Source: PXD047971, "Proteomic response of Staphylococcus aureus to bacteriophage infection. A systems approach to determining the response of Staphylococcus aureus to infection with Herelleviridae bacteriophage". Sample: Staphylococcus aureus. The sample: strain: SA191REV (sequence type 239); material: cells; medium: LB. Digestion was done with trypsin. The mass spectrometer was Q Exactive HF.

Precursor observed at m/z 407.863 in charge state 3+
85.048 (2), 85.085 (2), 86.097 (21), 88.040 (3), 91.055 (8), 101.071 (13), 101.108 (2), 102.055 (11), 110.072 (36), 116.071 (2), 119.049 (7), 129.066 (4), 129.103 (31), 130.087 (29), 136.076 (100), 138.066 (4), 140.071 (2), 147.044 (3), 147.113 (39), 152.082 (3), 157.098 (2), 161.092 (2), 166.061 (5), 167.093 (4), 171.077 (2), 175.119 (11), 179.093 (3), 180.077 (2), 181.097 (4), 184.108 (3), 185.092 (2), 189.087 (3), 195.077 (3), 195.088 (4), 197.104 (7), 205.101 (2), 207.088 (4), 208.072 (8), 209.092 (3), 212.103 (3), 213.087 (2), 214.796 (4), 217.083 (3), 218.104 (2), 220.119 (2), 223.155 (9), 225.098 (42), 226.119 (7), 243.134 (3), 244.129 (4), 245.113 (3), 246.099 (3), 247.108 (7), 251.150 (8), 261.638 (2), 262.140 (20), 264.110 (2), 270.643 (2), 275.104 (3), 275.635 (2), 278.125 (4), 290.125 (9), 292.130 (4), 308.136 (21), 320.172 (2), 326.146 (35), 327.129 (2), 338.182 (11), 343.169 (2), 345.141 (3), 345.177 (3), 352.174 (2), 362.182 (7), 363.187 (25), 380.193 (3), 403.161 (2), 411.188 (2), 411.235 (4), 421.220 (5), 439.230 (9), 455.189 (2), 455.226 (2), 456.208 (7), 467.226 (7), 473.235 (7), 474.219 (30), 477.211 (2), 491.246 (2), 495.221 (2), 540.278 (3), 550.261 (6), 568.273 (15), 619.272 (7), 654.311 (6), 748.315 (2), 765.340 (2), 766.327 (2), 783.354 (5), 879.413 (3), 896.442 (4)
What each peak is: 147.11 (y1); 262.14 (y2); 363.19 (y3); 491.25 (y4); 654.31 (y5); 783.35 (y6); 896.44 (y7); 189.09 (b2); 326.15 (b3); 439.23 (b4); 220.12 (b4 2+); 568.27 (b5); 129.10 (y1-H2O); 130.09 (y1-NH3); 244.13 (y2-H2O); 245.11 (y2-NH3); 345.18 (y3-H2O); 473.24 (y4-H2O); 474.22 (y4-NH3); 765.34 (y6-H2O); 766.33 (y6-NH3); 879.41 (y7-NH3); 171.08 (b2-H2O); 308.14 (b3-H2O); 421.22 (b4-H2O); 550.26 (b5-H2O); 275.64 (b5-H2O 2+); 161.09 (a2); 411.24 (a4); 540.28 (a5); 197.10 (int SH-CO); 207.09 (int SH-H2O); 217.08 (int TD); 223.16 (int HI-CO); 225.10 (int SH); 243.13 (int IE); 251.15 (int HI); 292.13 (int YQ); 320.17 (int SHI-H2O); 327.13 (int QTD-H2O); 338.18 (int SHI); 345.14 (int QTD); 362.18 (int HIE-H2O); 380.19 (int HIE); 467.23 (int SHIE); 86.10 (L/I immonium); 88.04 (D immonium); 101.07 (Q immonium); 101.11 (K immonium); 102.06 (E immonium); 110.07 (H immonium); 136.08 (Y immonium)
Hits:
- TSHIEYQTDK	0.99
Elemental formula: C52H80N14O20 | Theoretical neutral mass: 1220.5673 Da | Intensity explained: 78% | Backbone bonds with an ion: 8 of 9 | Protein match: Elongation factor Tu (tuf, P64028) | Protein positions: 65-74 | Organism: Staphylococcus aureus | Cleavage: one end was not made by the enzyme